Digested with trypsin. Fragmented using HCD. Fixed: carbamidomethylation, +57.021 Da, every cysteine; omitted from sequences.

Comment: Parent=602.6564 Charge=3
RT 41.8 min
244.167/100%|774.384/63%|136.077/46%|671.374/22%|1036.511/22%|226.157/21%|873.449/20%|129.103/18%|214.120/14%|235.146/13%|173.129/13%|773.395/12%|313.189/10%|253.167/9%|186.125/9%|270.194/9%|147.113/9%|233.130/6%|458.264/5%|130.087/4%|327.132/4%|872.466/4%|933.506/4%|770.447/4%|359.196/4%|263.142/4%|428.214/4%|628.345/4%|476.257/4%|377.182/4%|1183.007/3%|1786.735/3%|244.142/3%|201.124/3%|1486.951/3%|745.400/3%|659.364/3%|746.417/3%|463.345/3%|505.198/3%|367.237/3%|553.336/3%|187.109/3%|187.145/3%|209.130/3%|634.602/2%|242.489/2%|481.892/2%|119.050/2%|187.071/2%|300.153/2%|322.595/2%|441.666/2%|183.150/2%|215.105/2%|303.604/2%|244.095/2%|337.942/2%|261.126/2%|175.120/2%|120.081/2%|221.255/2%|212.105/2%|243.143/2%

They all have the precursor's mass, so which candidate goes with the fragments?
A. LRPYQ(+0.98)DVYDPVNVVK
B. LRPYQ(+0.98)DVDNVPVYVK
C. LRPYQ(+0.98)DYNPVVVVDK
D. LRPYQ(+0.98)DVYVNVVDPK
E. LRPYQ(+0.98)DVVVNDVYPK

Final answer: D, LRPYQ(+0.98)DVYVNVVDPK. The matched b and y ions number 9 for A, 6 for B, 4 for C, 12 for D and 7 for E.

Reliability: almost certain
Labelled peaks: {"y(1)": 147.113, "y(2)": 244.167, "y(3)": 359.196, "y(4)": 458.264, "y(6)": 671.374, "y(7)": 770.447, "y(8)": 933.506, "b(2)": 270.194, "b(5)": 659.364, "b(6)": 774.384, "b(7)": 873.449, "b(8)": 1036.511, "y(1)-H2O": 129.103, "y(1)-NH3": 130.087, "y(2)-H2O": 226.157, "b(2)-NH3": 253.167, "b(3)-H2O²⁺": 175.120, "b(13)-NH3²⁺": 773.395, "internal-VN-CO": 186.125, "internal-DV-CO": 187.109, "internal-VN": 214.120, "internal-DV": 215.105, "internal-PY-CO": 233.130, "internal-VY-CO": 235.146, "internal-PY": 261.126, "internal-VY": 263.142, "internal-VNV": 313.189, "internal-YVN": 377.182, "internal-NVVD": 428.214, "internal-VYVN": 476.257, "internal-PYQ(+0.98)D": 505.198, "immonium Y": 136.077}